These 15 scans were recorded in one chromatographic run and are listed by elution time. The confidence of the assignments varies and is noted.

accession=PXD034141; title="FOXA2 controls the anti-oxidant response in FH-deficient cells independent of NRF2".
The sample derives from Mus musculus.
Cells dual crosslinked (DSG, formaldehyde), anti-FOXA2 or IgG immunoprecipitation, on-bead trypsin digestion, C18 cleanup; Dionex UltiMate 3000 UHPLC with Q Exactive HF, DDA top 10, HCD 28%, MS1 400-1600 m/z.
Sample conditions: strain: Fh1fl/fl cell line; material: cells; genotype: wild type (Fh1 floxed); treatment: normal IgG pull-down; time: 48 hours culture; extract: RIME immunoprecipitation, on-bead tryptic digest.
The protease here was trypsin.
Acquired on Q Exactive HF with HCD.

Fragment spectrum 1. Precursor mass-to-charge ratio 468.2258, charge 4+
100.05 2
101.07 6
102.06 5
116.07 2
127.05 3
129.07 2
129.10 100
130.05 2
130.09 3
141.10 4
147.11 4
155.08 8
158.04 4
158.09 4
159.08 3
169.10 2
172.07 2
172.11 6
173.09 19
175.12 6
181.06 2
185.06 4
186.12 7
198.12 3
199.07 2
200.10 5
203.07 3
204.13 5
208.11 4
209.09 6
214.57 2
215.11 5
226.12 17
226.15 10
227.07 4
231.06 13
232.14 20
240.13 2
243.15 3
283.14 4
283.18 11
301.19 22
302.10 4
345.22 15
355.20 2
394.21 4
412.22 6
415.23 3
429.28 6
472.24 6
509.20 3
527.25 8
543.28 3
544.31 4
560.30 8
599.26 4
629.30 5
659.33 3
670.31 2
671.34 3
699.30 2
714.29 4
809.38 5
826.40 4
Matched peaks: 147.11: y1 | 204.13: y2 | 301.19: y3 | 429.28: y4 | 544.31: y5 | 659.33: y6 | 629.30: y11 2+ | 129.10: y1-H2O | 130.09: y1-NH3 | 186.12: y2-H2O | 283.18: y3-H2O | 101.07: Imm-Q | 102.06: Imm-E
Putative IDs:
1) LNDAQAPKEEDN(deam)N(deam)KPGK	85%
Formula: C77H124N22O32
Calculated mass: 1868.8752 Da
Precursor mass error: -0.6 ppm
Explained intensity: 41%
Neutral mass: 1868.874 Da
Order not shown by the fragments: L1-A6, P7-D11

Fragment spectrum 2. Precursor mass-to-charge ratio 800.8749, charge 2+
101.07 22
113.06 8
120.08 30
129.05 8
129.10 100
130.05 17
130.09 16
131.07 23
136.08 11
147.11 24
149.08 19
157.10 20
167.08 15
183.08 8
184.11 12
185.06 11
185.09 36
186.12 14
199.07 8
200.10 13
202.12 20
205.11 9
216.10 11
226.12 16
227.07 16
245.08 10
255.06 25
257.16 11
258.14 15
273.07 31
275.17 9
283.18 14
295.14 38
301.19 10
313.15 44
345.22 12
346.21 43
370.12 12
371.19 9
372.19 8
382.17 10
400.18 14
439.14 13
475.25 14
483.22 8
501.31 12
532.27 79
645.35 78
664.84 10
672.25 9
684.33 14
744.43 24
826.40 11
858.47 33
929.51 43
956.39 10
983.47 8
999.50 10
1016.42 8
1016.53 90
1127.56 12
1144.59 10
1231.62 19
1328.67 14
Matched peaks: 147.11: y1 | 275.17: y2 | 346.21: y3 | 475.25: y4 | 532.27: y5 | 645.35: y6 | 744.43: y7 | 858.47: y8 | 929.51: y9 | 1016.53: y10 | 1144.59: y11 | 1231.62: y12 | 1328.67: y13 | 664.84: y13 2+ | 273.07: b2 | 370.12: b3 | 672.25: b6 | 956.39: b9 | 129.10: y1-H2O | 130.09: y1-NH3 | 257.16: y2-H2O | 258.14: y2-NH3 | 999.50: y10-NH3 | 1127.56: y11-NH3 | 255.06: b2-H2O | 439.14: b4-H2O | 130.05: a1 | 245.08: a2 | 157.10: int PS-CO | 167.08: int PS-H2O | 185.09: int PS | 200.10: int AQ | 216.10: int SQ | 295.14: int PSQ-H2O | 313.15: int PSQ | 371.19: int LGEA | 372.19: int SANV | 400.18: int PSQS | 101.07: Imm-Q
Putative IDs:
1) (ac)-DDPSQSANVLGEAQK	85%
Formula: C65H105N19O28
Calculated mass: 1599.7376 Da
Precursor mass error: -1.5 ppm
Explained intensity: 76%
Neutral mass: 1599.735 Da
Order not shown by the fragments: D1-D2

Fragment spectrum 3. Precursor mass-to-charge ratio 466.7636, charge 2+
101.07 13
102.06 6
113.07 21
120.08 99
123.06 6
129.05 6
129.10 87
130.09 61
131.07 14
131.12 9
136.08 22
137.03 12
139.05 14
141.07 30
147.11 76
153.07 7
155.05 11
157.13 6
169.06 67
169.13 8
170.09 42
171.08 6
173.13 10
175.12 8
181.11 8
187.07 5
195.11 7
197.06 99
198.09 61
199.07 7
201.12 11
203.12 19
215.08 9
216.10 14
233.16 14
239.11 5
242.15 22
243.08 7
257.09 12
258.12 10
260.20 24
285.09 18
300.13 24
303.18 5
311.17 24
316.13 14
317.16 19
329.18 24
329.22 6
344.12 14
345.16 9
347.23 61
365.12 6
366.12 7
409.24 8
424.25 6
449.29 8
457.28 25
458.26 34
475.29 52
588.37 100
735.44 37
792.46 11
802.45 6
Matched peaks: 147.11: y1 | 260.20: y2 | 347.23: y3 | 475.29: y4 | 588.37: y5 | 735.44: y6 | 792.46: y7 | 141.07: b1 | 198.09: b2 | 345.16: b3 | 129.10: y1-H2O | 130.09: y1-NH3 | 329.22: y3-H2O | 457.28: y4-H2O | 458.26: y4-NH3 | 113.07: a1 | 170.09: a2 | 317.16: a3 | 173.13: int SL-CO | 201.12: int SL | 216.10: int QS | 242.15: int IQ | 311.17: int IQS-H2O | 329.18: int IQS | 101.07: Imm-Q | 120.08: Imm-F
Putative IDs:
1) (+26)-NGFIQSLK	90%
Calculated mass: 931.5127 Da
Precursor mass error: -0.1 ppm
Explained intensity: 65%
Neutral mass: 931.513 Da
Order not shown by the fragments: none

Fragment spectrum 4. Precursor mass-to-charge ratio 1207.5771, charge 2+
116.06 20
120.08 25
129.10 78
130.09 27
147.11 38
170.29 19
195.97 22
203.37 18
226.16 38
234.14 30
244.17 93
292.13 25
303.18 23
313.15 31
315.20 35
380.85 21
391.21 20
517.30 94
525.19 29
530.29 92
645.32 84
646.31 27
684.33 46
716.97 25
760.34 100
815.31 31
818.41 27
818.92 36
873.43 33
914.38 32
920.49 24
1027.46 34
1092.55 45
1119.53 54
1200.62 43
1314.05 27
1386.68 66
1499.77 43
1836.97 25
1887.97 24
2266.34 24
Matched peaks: 147.11: y1 | 244.17: y2 | 315.20: y3 | 530.29: y5 | 645.32: y6 | 760.34: y7 | 873.43: y8 | 1200.62: y11 | 1386.68: y13 | 1499.77: y14 | 815.31: b8 | 914.38: b9 | 129.10: y1-H2O | 130.09: y1-NH3 | 226.16: y2-H2O | 525.19: b5-H2O | 313.15: int PSQ
Putative IDs:
1) DDPSQSANVLGEAQKLN(deam)DSQAPK selected as M+1	90%
Formula: C99H161N29O41
Calculated mass: 2412.1405 Da
Explained intensity: 55%
Neutral mass: 2413.140 Da (M+1 peak)
Order not shown by the fragments: D1-N8, G11-E12, A13-K15, S19-Q20

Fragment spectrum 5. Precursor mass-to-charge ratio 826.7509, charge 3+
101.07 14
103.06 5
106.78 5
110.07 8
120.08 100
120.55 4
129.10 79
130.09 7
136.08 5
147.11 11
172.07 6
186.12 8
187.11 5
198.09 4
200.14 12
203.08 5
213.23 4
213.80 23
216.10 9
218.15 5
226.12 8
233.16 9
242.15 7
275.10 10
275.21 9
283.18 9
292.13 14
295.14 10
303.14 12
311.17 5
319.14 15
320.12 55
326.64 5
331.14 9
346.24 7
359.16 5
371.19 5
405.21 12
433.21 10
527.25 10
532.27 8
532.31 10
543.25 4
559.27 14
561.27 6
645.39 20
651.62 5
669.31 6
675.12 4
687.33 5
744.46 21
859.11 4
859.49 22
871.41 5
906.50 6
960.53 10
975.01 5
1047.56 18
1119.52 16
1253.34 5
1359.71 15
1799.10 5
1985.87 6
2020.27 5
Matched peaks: 147.11: y1 | 275.21: y2 | 346.24: y3 | 532.31: y5 | 645.39: y6 | 744.46: y7 | 859.49: y8 | 960.53: y9 | 1047.56: y10 | 1359.71: y13 | 320.12: b3 | 433.21: b4 | 561.27: b5 | 1119.52: b10 | 129.10: y1-H2O | 130.09: y1-NH3 | 543.25: b5-H2O | 292.13: a3 | 405.21: a4 | 198.09: int QS-H2O | 200.14: int AK | 216.10: int QS | 242.15: int IQ | 359.16: int KDD | 371.19: int LGEA | 101.07: Imm-Q | 120.08: Imm-F
Putative IDs:
1) N(deam)GFIQSLKDDPSQSTN(deam)VLGEAKK	85%
Formula: C106H172N28O40
Calculated mass: 2477.2286 Da
Precursor mass error: +0.9 ppm
Explained intensity: 65%
Neutral mass: 2477.231 Da
Order not shown by the fragments: N1-F3, S6-D10, P11-Q13, G19-E20

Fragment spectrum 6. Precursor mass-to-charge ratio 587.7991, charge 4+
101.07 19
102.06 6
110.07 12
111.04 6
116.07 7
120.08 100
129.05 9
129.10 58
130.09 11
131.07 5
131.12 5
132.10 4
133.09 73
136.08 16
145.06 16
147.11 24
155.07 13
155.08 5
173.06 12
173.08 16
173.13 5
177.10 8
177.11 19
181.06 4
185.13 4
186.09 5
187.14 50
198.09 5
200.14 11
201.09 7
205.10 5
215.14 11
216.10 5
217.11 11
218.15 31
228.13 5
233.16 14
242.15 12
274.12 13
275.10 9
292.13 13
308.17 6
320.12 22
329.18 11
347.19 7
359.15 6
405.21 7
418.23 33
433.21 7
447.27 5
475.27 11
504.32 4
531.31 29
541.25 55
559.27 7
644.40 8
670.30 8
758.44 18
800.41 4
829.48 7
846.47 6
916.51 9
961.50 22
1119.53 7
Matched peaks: 147.11: y1 | 218.15: y2 | 347.19: y3 | 418.23: y4 | 531.31: y5 | 644.40: y6 | 758.44: y7 | 829.48: y8 | 916.51: y9 | 173.06: b2 | 320.12: b3 | 433.21: b4 | 1119.53: b10 | 129.10: y1-H2O | 130.09: y1-NH3 | 200.14: y2-H2O | 329.18: y3-H2O | 145.06: a2 | 292.13: a3 | 405.21: a4 | 359.15: int KDD | 101.07: Imm-Q | 102.06: Imm-E | 120.08: Imm-F
Putative IDs:
1) N(deam)GFIQSLKDDPSQSANLLAEAK selected as M+1	85%
Formula: C101H163N27O37
Calculated mass: 2346.1703 Da
Explained intensity: 49%
Neutral mass: 2347.167 Da (M+1 peak)
Order not shown by the fragments: N1-G2, Q5-D10, P11-Q13

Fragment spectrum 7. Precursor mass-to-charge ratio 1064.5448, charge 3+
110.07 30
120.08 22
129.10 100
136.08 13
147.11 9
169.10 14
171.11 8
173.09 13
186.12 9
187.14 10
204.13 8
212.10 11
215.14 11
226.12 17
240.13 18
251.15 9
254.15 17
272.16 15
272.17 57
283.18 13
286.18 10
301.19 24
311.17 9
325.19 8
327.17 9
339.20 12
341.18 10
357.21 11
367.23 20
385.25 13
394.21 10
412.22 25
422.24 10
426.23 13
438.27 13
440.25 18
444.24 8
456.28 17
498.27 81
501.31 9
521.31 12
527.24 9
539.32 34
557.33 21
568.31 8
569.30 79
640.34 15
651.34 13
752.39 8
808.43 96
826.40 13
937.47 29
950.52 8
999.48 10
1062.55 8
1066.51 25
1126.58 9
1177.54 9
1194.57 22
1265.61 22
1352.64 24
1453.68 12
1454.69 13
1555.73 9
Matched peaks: 272.17: y2 | 498.27: y4 | 569.30: y5 | 640.34: y6 | 808.43: y8 | 937.47: y9 | 1066.51: y10 | 1194.57: y11 | 1265.61: y12 | 1352.64: y13 | 1453.68: y14 | 171.11: b2 | 272.16: b3 | 385.25: b4 | 456.28: b5 | 557.33: b6 | 1177.54: y11-NH3 | 254.15: b3-H2O | 367.23: b4-H2O | 438.27: b5-H2O | 539.32: b6-H2O | 950.52: b11-H2O | 169.10: int PA | 173.09: int AT | 187.14: int TI-CO | 215.14: int TI | 240.13: int AAP | 286.18: int TIA | 311.17: int AAPA | 339.20: int PAAV | 341.18: int ATPA | 412.22: int PATAA | 426.23: int PAAVS | 1454.69: y14 iso1
Putative IDs:
1) AVTIATPATAAPAAVSAATTTSAQEEPAAAPEPR selected as M+1	90%
Formula: C136H224N38O50
Calculated mass: 3189.6154 Da
Explained intensity: 64%
Neutral mass: 3190.613 Da (M+1 peak)
Order not shown by the fragments: A1-V2, P7-T20, P27-A28, P31-E32, P33-R34

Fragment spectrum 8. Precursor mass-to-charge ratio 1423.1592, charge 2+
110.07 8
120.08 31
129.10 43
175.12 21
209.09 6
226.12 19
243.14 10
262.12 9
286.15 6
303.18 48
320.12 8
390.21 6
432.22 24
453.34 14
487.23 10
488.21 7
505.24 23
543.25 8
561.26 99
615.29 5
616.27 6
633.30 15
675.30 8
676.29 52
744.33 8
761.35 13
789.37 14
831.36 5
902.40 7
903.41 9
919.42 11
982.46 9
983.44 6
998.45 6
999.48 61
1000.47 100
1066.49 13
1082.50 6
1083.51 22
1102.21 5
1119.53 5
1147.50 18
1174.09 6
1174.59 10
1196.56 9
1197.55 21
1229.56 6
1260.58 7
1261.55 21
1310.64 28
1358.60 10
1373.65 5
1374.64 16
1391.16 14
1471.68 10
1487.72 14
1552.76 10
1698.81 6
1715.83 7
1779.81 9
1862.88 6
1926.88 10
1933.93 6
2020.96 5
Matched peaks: 175.12: y1 | 303.18: y2 | 432.22: y3 | 561.26: y4 | 676.29: y5 | 789.37: y6 | 903.41: y7 | 1000.47: y8 | 1147.50: y9 | 1261.55: y10 | 1374.64: y11 | 1487.72: y12 | 1779.81: y14 | 1926.88: y15 | 262.12: b2 | 390.21: b3 | 505.24: b4 | 633.30: b5 | 761.35: b6 | 919.42: b8 | 1066.49: b9 | 1229.56: b10 | 1358.60: b11 | 1471.68: b12 | 1698.81: b14 | 286.15: y2-NH3 | 543.25: y4-H2O | 982.46: y8-H2O | 983.44: y8-NH3 | 1083.51: y9-CH4SO | 1197.55: y10-CH4SO | 1310.64: y11-CH4SO | 1552.76: y13-CH4SO | 1715.83: y14-CH4SO | 1862.88: y15-CH4SO | 1933.93: y16-CH4SO | 2020.96: y17-CH4SO | 487.23: b4-H2O | 488.21: b4-NH3 | 615.29: b5-H2O | 616.27: b5-NH3 | 744.33: b6-NH3 | 831.36: b7-NH3 | 902.40: b8-NH3 | 1391.16: precursor-CH4SO 2+ | 243.14: int NK | 120.08: Imm-F
Putative IDs:
1) FNKDQQSAFYEILNM(ox)PNLN(deam)EEQR	99%
Formula: C123H185N33O43S
Calculated mass: 2844.3025 Da
Precursor mass error: +0.5 ppm
Explained intensity: 78%
Neutral mass: 2844.304 Da
Order not shown by the fragments: F1-N2, S7-A8

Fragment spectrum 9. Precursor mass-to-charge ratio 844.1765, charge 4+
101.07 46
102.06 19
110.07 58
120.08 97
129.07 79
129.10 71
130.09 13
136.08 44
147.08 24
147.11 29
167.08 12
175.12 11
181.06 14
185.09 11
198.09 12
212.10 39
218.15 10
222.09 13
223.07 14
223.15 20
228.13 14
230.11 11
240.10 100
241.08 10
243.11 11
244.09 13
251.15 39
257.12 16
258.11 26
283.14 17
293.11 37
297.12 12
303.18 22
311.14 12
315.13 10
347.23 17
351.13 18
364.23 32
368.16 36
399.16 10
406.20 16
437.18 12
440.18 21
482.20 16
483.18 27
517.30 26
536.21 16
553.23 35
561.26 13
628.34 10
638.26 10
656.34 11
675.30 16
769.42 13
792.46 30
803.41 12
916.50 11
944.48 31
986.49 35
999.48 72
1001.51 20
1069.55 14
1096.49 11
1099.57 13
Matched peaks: 147.11: y1 | 347.23: y3 | 792.46: y7 | 944.48: y16 2+ | 1069.55: y18 2+ | 258.11: b2 | 129.10: y1-H2O | 130.09: y1-NH3 | 240.10: b2-H2O | 241.08: b2-NH3 | 368.16: b3-H2O | 482.20: b4-H2O | 483.18: b4-NH3 | 553.23: b5-H2O | 102.06: a1 | 230.11: a2 | 364.23: int ILH | 406.20: int YEI | 440.18: int FYE | 101.07: Imm-Q | 110.07: Imm-H | 120.08: Imm-F | 136.08: Imm-Y
Putative IDs:
1) EQQNAFYEILHLPNLNEEQRN(deam)GFIQSLK	45%
2) EQQNAFYEILHLPN(deam)LNEEQRNGFIQSLK	5%
3) EQQNAFYEILHLPNLN(deam)EEQRNGFIQSLK	5%
Too few site-determining ions to place the modification firmly.
Neutral mass: 3372.677 Da

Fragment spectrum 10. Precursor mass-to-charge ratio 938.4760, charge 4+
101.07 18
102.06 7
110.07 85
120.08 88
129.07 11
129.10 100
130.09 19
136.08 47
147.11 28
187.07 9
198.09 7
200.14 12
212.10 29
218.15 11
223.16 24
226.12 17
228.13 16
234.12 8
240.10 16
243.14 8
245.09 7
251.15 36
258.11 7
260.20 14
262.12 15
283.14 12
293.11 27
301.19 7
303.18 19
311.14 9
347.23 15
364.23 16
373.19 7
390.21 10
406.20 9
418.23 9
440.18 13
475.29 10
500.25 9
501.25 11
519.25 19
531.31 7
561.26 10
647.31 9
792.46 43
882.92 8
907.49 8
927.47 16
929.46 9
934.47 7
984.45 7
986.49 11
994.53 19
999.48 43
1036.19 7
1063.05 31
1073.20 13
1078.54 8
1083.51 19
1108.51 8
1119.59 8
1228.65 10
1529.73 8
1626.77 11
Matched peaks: 147.11: y1 | 260.20: y2 | 347.23: y3 | 475.29: y4 | 792.46: y7 | 907.49: y8 | 994.53: y17 2+ | 1063.05: y18 2+ | 1119.59: y19 2+ | 262.12: b2 | 390.21: b3 | 519.25: b4 | 647.31: b5 | 1108.51: b9 | 1626.77: b13 | 129.10: y1-H2O | 130.09: y1-NH3 | 929.46: y16-NH3 2+ | 245.09: b2-NH3 | 373.19: b3-NH3 | 501.25: b4-H2O | 234.12: a2 | 187.07: int N(deam)A | 200.14: int NL-CO | 212.10: int PN | 223.16: int LH-CO | 228.13: int NL | 240.10: int EQ-H2O | 243.14: int NK | 251.15: int LH | 258.11: int EQ | 283.14: int FY-CO | 293.11: int YE | 311.14: int FY | 364.23: int ILH | 406.20: int YEI | 440.18: int FYE | 500.25: int NKEQ | 101.07: Imm-Q | 102.06: Imm-E | 110.07: Imm-H | 120.08: Imm-F | 136.08: Imm-Y
Putative IDs:
1) FNKEQQN(deam)AFYEILHLPNLTEEQRN(deam)GFIQSLK	60%
2) FNKEQQ(deam)NAFYEILHLPNLTEEQRN(deam)GFIQSLK	20%
Too few site-determining ions to place the modification firmly.
Neutral mass: 3749.875 Da

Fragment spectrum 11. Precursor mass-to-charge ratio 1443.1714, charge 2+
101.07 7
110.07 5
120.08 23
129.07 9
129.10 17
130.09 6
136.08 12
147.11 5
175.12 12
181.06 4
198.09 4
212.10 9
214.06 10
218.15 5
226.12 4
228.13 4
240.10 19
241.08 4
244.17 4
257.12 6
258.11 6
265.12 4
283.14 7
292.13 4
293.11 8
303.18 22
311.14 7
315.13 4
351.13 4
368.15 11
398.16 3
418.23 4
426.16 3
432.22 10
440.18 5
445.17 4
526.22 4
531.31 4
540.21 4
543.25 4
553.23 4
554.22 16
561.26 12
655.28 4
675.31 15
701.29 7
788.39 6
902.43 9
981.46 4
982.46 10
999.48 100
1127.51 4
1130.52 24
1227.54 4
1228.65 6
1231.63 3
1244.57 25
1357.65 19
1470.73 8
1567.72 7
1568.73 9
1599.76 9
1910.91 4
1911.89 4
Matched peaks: 175.12: y1 | 303.18: y2 | 432.22: y3 | 561.26: y4 | 675.31: y5 | 788.39: y6 | 902.43: y7 | 999.48: y8 | 543.25: y4-H2O | 982.46: y8-NH3 | 440.18: int FYE | 101.07: Imm-Q | 120.08: Imm-F | 136.08: Imm-Y
Putative IDs:
1) FNKEQQNAFYEILNM(ox)PNLNEEQR	90%
Formula: C125H189N35O42S
Calculated mass: 2884.3450 Da
Precursor mass error: -5.8 ppm
Explained intensity: 41%
Neutral mass: 2884.328 Da
Termini: one end was not made by the enzyme
Order not shown by the fragments: F1-M15

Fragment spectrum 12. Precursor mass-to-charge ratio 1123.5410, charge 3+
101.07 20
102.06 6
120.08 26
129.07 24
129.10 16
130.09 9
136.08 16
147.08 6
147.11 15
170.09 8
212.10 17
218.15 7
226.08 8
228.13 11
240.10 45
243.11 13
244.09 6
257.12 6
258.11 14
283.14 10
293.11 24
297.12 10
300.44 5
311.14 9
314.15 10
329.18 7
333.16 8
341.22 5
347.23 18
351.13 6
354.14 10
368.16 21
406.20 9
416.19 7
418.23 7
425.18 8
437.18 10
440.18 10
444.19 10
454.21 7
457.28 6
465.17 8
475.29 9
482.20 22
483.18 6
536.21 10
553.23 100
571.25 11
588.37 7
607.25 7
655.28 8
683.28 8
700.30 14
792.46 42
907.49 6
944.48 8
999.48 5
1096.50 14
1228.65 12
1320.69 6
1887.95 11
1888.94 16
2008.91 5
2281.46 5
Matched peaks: 147.11: y1 | 347.23: y3 | 475.29: y4 | 588.37: y5 | 792.46: y7 | 907.49: y8 | 1320.69: y11 | 1887.95: y16 | 944.48: y16 2+ | 258.11: b2 | 571.25: b5 | 129.10: y1-H2O | 130.09: y1-NH3 | 457.28: y4-H2O | 240.10: b2-H2O | 368.16: b3-H2O | 482.20: b4-H2O | 483.18: b4-NH3 | 553.23: b5-H2O | 700.30: b6-H2O | 102.06: a1 | 212.10: int PN | 226.08: int NE-H2O | 228.13: int LN | 243.11: int QN | 244.09: int NE | 257.12: int QQ | 283.14: int FY-CO | 293.11: int YE | 311.14: int FY | 314.15: int QNA | 329.18: int IQS | 333.16: int NAF | 341.22: int ILN | 406.20: int YEI | 440.18: int FYE | 101.07: Imm-Q | 120.08: Imm-F | 136.08: Imm-Y | 1888.94: y16 iso1
Putative IDs:
1) EQQNAFYEILNMPNLNEEQRN(deam)GFIQSLK	90%
Formula: C147H226N40O49S
Calculated mass: 3367.6143 Da
Precursor mass error: -3.9 ppm
Explained intensity: 75%
Neutral mass: 3367.601 Da
Order not shown by the fragments: E1-Q2, Q3-A5, F6-M12, P13-E17, E18-R20, G22-F23, S26-L27

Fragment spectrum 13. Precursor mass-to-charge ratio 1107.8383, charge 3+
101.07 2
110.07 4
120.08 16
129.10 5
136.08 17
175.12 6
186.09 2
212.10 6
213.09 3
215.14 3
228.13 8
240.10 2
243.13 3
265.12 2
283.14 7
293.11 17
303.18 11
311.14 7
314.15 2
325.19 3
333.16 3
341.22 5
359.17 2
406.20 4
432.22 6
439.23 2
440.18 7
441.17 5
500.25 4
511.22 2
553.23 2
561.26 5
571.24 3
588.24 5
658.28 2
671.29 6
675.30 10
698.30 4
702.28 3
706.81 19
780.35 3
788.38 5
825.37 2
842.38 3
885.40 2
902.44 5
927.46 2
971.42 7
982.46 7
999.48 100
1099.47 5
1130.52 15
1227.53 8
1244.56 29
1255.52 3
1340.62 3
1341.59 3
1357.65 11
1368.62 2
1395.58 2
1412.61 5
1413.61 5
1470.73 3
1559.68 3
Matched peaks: 175.12: y1 | 303.18: y2 | 432.22: y3 | 561.26: y4 | 675.30: y5 | 788.38: y6 | 902.44: y7 | 999.48: y8 | 500.25: y8 2+ | 658.28: y5-NH3 | 885.40: y7-NH3 | 982.46: y8-NH3 | 186.09: int NA | 212.10: int PN | 215.14: int EI-CO | 228.13: int LN | 243.13: int EI | 265.12: int YE-CO | 283.14: int FY-CO | 293.11: int YE | 311.14: int FY | 314.15: int QNA | 325.19: int PNL | 333.16: int NAF | 341.22: int ILN | 406.20: int YEI | 439.23: int PNLN | 440.18: int FYE | 511.22: int AFYE | 101.07: Imm-Q | 120.08: Imm-F | 136.08: Imm-Y
Putative IDs:
1) ADNNFNKEQQNAFYEILNM(ox)PNLNEEQR and a sodium ion in place of a proton (+21.982 Da), position not fixed by the fragments	40%
Neutral mass: 3320.493 Da

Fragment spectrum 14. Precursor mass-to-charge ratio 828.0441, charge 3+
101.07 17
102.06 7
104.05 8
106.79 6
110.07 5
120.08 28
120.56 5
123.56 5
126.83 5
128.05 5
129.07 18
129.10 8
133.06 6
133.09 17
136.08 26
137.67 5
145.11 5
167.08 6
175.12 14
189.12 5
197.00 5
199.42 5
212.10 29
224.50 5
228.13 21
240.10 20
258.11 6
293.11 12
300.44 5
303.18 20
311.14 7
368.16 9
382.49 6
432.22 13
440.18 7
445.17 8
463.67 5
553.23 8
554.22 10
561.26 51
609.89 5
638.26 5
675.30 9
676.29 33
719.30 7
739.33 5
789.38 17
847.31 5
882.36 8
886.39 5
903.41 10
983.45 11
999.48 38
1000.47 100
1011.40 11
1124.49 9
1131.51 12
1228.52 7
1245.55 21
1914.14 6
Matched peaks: 175.12: y1 | 303.18: y2 | 432.22: y3 | 561.26: y4 | 676.29: y5 | 789.38: y6 | 903.41: y7 | 1000.47: y8 | 1131.51: y9 | 1245.55: y10 | 258.11: b2 | 719.30: b6 | 882.36: b7 | 1011.40: b8 | 1124.49: b9 | 886.39: y7-NH3 | 983.45: y8-NH3 | 1228.52: y10-NH3 | 240.10: b2-H2O | 368.16: b3-H2O | 554.22: b5-H2O | 102.06: a1 | 212.10: int PN | 228.13: int LN | 293.11: int YE | 311.14: int FY | 440.18: int FYE | 101.07: Imm-Q | 104.05: Imm-M | 120.08: Imm-F | 136.08: Imm-Y
Putative IDs:
1) EQQN(deam)AFYEILNMPNLN(deam)EEQR	90%
Formula: C106H160N28O39S
Calculated mass: 2481.1118 Da
Precursor mass error: -0.5 ppm
Explained intensity: 72%
Neutral mass: 2481.110 Da
Order not shown by the fragments: E1-Q2, Q3-F6

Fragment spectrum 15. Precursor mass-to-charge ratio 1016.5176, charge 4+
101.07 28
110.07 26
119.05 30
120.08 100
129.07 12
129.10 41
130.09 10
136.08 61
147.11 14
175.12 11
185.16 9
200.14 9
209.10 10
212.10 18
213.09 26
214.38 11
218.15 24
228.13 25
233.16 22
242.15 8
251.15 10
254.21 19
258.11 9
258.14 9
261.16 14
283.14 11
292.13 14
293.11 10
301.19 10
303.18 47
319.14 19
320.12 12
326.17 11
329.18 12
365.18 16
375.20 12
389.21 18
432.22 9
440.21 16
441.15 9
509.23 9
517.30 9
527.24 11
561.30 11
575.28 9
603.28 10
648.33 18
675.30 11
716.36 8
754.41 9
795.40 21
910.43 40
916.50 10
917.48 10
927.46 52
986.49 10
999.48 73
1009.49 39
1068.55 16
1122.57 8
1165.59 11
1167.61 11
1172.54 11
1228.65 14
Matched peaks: 147.11: y1 | 389.21: y3 | 561.30: y5 | 648.33: y6 | 795.40: y7 | 910.43: y8 | 1009.49: y9 | 1122.57: y10 | 261.16: b2 | 375.20: b3 | 575.28: b5 | 129.10: y1-H2O | 130.09: y1-NH3 | 258.14: y2-NH3 | 233.16: a2 | 326.17: int PDL | 329.18: int LQS | 440.21: int PDLN | 527.24: int PDLNS | 101.07: Imm-Q | 120.08: Imm-F | 136.08: Imm-Y
Putative IDs:
1) FLNAEALQSYVAWLRDM(ox)FLQPDLNSLVDFSTANQK selected as M+2	75%
2) FLNAEALQSYVAWLRDM(ox)FLQPDLN(deam)SLVDFSTANQK selected as M+1	5%
A deamidated peptide is hard to tell from a heavier isotope of the unmodified one.
Neutral mass: 4062.041 Da (M+2 peak)